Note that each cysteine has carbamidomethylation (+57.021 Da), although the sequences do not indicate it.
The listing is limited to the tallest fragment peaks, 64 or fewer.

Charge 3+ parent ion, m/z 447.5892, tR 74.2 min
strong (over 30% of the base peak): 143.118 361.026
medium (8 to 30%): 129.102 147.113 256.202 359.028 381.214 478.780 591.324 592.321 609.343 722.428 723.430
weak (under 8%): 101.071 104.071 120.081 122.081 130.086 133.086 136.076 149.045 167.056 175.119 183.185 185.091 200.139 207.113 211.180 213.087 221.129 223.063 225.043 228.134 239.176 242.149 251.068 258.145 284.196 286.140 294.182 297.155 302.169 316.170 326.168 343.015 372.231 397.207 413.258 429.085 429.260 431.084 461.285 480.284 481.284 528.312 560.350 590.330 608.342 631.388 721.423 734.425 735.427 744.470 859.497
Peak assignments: y1 +R (175.12), y4 +GTK (461.29), y5 +V (560.35), y6 +A (631.39), y7 +I (744.47), y8 +D (859.50), y9++ +P (478.78), y10++ +V (528.31), b3 +DGI (286.14), a3 (258.15)
Candidate: DGIVPDIAVGTKR
Certainty: 90%
Monoisotopic mass: 1339.7460 Da
Bond coverage: 8 of 12
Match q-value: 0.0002
Source protein: Polypyrimidine tract-binding protein 1 (PTBP1, P26599)
Location: 2-14
Precursor neutral mass: 1339.746 Da
Residues the ladder does not order: D1-I3, G10-K12

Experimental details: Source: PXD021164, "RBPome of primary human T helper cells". Material from Homo sapiens was analysed. The proteins had been digested by trypsin. Instrument: Q Exactive HF, HCD.